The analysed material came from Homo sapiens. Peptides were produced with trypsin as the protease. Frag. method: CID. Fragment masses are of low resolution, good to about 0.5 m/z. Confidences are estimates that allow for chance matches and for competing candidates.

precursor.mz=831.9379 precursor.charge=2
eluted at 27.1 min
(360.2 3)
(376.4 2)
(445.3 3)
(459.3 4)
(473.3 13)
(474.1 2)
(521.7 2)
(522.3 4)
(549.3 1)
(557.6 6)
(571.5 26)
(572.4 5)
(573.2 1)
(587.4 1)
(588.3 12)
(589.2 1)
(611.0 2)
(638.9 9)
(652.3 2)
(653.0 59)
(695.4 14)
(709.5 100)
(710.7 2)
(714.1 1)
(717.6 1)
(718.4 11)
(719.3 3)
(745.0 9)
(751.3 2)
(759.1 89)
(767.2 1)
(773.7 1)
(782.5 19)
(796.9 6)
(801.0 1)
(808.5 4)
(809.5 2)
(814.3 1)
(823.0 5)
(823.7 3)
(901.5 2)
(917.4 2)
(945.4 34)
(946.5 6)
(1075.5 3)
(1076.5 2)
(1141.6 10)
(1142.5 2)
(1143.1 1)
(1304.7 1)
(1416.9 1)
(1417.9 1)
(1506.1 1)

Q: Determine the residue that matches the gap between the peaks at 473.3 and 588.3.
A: The gap comes to 115.0. The residue that fits is aspartate (D), residue mass 115.0.

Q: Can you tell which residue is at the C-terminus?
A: Glutamine, symbol Q.

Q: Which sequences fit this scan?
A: [TMT6plex]-VSGDYGHPVYIVQ
Certainty: 99%

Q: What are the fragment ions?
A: 522.3 y_4 | 718.4 y_6 | 1075.5 y_9 | 473.3 b_3 | 588.3 b_4 | 808.5 b_6 | 945.4 b_7 | 521.7 b_8^2 | 1141.6 b_9 | 571.5 b_9^2 | 1304.7 b_10 | 653.0 b_10^2 | 709.5 b_11^2 | 759.1 b_12^2 | 445.3 a_3 | 917.4 a_7 | 823.0 parent-H2O^2 | 474.1 b_3 13C | 589.2 b_4 13C | 719.3 y_6 13C | 809.5 b_6 13C | 946.5 b_7 13C | 1076.5 y_9 13C | 1142.5 b_9 13C

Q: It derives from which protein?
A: Ephrin-B1 (EFNB1, P98172), residues 320 to 332 (other genes whose proteins hold it: 2).

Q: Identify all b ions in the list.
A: b3, b4, b6, b7, b8, b9, b10, b11 and b12.